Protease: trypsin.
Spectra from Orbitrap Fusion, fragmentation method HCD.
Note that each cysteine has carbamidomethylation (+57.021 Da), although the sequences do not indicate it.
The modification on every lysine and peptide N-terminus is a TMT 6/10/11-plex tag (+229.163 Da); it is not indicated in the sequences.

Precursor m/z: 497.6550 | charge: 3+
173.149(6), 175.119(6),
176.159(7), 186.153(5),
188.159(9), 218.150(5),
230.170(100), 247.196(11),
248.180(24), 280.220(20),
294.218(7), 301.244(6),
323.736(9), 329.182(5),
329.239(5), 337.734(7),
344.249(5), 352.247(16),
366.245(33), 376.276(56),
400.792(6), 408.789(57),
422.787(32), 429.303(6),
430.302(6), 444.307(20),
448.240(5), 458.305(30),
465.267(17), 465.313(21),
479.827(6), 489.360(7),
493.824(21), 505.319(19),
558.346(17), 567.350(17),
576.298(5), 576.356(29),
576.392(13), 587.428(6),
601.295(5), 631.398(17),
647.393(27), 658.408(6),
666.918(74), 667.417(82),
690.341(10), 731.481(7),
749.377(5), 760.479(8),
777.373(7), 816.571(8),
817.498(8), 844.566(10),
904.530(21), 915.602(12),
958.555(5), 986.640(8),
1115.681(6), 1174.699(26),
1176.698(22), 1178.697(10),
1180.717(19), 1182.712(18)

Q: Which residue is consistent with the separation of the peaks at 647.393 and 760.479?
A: Measured gap 113.086 versus residue mass 113.084: a match to leucine or isoleucine (L/I).

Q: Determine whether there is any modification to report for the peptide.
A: No, there is none to report.

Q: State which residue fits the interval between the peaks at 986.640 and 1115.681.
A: The step is 129.041; glutamate (E) has residue mass 129.043 and matches it.

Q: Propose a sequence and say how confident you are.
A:
1. KSGLAAEK, 99%

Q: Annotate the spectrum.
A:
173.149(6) ?, 175.119(6) ?,
176.159(7) ?, 186.153(5) ?,
188.159(9) ?, 218.150(5) ?,
230.170(100) cleaved tag, 247.196(11) ?,
248.180(24) ?, 280.220(20) ?,
294.218(7) b1++, 301.244(6) ?,
323.736(9) ?, 329.182(5) internal SGLA,
329.239(5) ?, 337.734(7) b2++,
344.249(5) ?, 352.247(16) ?,
366.245(33) b3++, 376.276(56) y1,
400.792(6) ?, 408.789(57) ?,
422.787(32) b4++, 429.303(6) ?,
430.302(6) ?, 444.307(20) ?,
448.240(5) ?, 458.305(30) b5++,
465.267(17) ?, 465.313(21) ?,
479.827(6) ?, 489.360(7) ?,
493.824(21) b6++, 505.319(19) y2,
558.346(17) b7++, 567.350(17) ?,
576.298(5) ?, 576.356(29) y3,
576.392(13) ?, 587.428(6) b1,
601.295(5) ?, 631.398(17) ?,
647.393(27) y4, 658.408(6) ?,
666.918(74) ?, 667.417(82) ?,
690.341(10) ?, 731.481(7) b3,
749.377(5) ?, 760.479(8) y5,
777.373(7) ?, 816.571(8) a4,
817.498(8) y6, 844.566(10) b4,
904.530(21) y7, 915.602(12) b5,
958.555(5) ?, 986.640(8) b6,
1115.681(6) b7, 1174.699(26) ?,
1176.698(22) ?, 1178.697(10) ?,
1180.717(19) ?, 1182.712(18) ?

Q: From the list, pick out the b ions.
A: b1, b2, b3, b4, b5, b6 and b7.